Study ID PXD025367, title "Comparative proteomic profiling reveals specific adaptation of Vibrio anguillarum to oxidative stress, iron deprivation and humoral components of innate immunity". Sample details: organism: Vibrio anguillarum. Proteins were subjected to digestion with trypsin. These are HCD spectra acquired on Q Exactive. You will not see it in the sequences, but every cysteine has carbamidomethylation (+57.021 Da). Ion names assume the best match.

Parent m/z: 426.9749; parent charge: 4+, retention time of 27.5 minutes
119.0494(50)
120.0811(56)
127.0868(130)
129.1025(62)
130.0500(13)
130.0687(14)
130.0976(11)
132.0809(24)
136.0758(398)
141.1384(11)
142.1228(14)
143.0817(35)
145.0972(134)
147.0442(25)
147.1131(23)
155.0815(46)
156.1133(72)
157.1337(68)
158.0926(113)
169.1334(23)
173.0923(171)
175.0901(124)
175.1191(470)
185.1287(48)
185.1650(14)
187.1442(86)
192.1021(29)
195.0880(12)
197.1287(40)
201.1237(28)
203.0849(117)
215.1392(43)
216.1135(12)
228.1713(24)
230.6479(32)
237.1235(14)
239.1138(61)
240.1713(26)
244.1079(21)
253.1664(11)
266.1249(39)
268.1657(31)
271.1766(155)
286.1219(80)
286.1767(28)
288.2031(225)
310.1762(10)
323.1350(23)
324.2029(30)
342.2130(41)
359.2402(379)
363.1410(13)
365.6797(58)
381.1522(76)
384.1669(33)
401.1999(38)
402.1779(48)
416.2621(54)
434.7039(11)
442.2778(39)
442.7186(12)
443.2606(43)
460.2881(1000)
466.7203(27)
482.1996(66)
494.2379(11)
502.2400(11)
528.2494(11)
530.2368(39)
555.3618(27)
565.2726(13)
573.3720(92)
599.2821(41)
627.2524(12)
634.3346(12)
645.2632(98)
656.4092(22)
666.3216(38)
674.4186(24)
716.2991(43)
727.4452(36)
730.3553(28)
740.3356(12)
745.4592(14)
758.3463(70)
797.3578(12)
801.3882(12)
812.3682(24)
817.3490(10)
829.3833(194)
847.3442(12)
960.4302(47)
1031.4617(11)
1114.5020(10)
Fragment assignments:
136.0758  imm Y
145.0972  AT-CO internal
155.0815  AT-H2O internal
157.1337  IA-CO internal
158.0926  y1-NH3
173.0923  AT internal
175.0901  AM-CO internal
175.1191  y1
185.1287  IA internal
187.1442  TI-CO internal
197.1287  TI-H2O internal
203.0849  AM internal
215.1392  TI internal
230.6479  y4++
237.1235  a2
239.1138  TH internal
266.1249  HQ internal
268.1657  ATI-H2O internal
271.1766  y2-NH3
286.1767  ATI internal
288.2031  y2
323.1350  b5++
342.2130  y3-NH3
359.2402  y3
381.1522  HQD internal
384.1669  b3-H2O
402.1779  b3
442.2778  y4-H2O
443.2606  y4-NH3
460.2881  y4
482.1996  THQD internal
494.2379  HQDI internal
502.2400  a4
530.2368  b4
555.3618  y5-H2O
573.3720  y5
627.2524  b5-H2O
645.2632  b5
656.4092  y6-H2O
674.4186  y6
727.4452  y7-H2O
730.3553  a6
740.3356  b6-H2O
745.4592  y7
758.3463  b6
801.3882  a7
829.3833  b7
960.4302  b8
1031.4617  b9
1114.5020  b10-H2O
Peptide matches:
* YTHQDIAMATITALR (99%)
PTMs: none | Monoisotopic mass: 1703.8665 Da | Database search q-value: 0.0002 | Measured neutral mass: 1703.870 Da | Order not fixed by the main ion series: Y1-H3